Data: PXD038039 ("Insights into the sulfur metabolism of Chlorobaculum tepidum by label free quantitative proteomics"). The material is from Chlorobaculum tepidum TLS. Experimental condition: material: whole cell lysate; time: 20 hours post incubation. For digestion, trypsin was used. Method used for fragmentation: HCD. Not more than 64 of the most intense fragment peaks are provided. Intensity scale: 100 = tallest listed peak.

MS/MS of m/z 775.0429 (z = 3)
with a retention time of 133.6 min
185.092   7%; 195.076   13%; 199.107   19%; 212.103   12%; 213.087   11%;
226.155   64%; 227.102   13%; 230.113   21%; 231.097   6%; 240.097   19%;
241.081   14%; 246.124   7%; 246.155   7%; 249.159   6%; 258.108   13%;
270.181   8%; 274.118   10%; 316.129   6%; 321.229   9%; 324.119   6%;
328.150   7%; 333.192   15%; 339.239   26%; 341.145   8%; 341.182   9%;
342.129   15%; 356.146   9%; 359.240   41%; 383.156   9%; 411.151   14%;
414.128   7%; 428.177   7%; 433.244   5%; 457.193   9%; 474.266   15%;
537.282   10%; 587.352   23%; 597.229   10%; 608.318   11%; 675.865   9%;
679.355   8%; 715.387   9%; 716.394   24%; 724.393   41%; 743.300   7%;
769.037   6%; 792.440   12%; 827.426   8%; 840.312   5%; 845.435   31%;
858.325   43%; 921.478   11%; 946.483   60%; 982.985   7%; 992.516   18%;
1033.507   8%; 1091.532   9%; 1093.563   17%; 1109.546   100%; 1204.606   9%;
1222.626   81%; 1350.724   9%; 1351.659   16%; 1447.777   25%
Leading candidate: QETSWEDPKLYTEELDIAR 99%
Chemical formula: C102H155N25O37; Calculated mass: 2322.1016 Da; Precursor error: +2.3 ppm; Share of listed intensity explained: 74%; Order not shown by the fragments: Q1-E2, S4-D7, A18-R19
Annotation: 246.155 (y2), 359.240 (y3), 474.266 (y4), 587.352 (y5), 716.394 (y6), 845.435 (y7), 946.483 (y8), 1109.546 (y9), 1222.626 (y10), 1350.724 (y11), 675.865 (y11^2), 1447.777 (y12), 724.393 (y12^2), 982.985 (y16^2), 1033.507 (y17^2), 258.108 (b2), 827.426 (y7-18), 1091.532 (y9-18), 715.387 (y12-18^2), 240.097 (b2-18), 241.081 (b2-17), 341.145 (b3-18), 342.129 (b3-17), 428.177 (b4-18), 743.300 (b6-18), 858.325 (b7-18), 230.113 (a2), 769.037 (prec-18^3), 185.092 (DP-28 internal), 213.087 (DP internal), 226.155 (PK internal), 231.097 (ET internal), 246.124 (SW-28 internal), 274.118 (SW internal), 316.129 (WE internal), 339.239 (PKL internal), 341.182 (DPK internal)
Probable second peptide in the scan: TPEETAELAAGFWK/2 at m/z 775.38, with 199.107 (b2), 328.150 (b3), 333.192 (y2), 457.193 (b4), 537.282 (y4), 608.318 (y5), 679.355 (y6), 792.440 (y7), 921.478 (y8), 992.516 (y9), 1093.563 (y10), 1351.659 (y12)